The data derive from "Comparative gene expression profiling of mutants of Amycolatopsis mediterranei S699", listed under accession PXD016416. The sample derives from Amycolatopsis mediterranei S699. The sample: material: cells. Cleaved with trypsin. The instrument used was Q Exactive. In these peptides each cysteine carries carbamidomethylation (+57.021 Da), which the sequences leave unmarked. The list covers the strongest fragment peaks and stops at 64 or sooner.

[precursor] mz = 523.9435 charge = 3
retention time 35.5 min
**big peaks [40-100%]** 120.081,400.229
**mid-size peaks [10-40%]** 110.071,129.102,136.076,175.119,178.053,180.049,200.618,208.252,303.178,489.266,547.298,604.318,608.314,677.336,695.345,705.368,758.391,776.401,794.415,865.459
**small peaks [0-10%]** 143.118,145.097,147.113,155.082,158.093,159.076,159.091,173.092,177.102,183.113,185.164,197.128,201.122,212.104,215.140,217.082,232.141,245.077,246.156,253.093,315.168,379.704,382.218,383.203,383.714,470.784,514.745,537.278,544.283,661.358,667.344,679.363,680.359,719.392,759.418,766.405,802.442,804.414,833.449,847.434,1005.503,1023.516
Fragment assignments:
immonium H: 110.071
immonium F: 120.081
AT-CO internal: 145.097
AT-H2O internal: 155.082
y1-NH3+: 158.093
AS internal: 159.076
AT internal: 173.092
y1+: 175.119
y4++: 200.618
y4++ M+1: 201.122
y2+: 232.141
y3+: 303.178
y8-H2O++: 379.704
y4-H2O+: 382.218
y4-NH3+: 383.203
y4+: 400.229
b6+: 537.278
y5+: 547.298
y6+: 604.318
b7+: 608.314
b8-H2O+: 677.336
b8+: 695.345
y7+: 705.368
y8-H2O+: 758.391
y8+: 776.401
b9+: 794.415
b10-H2O+: 847.434
b10+: 865.459
b12-H2O+: 1005.503
b12+: 1023.516
Possible sequences:
1. GSGVHVASVATGFPAGR [confident, 99%]
Modified residues: none
Precursor mass error: +1.7 ppm
Intensity explained: 72%
Cleavages seen: 11 of 16
Source protein: Deoxyribose-phosphate aldolase (RAM_04500, A0A9R0NRN2)
Protein's organism: Amycolatopsis mediterranei
Observed mass: 1568.809 Da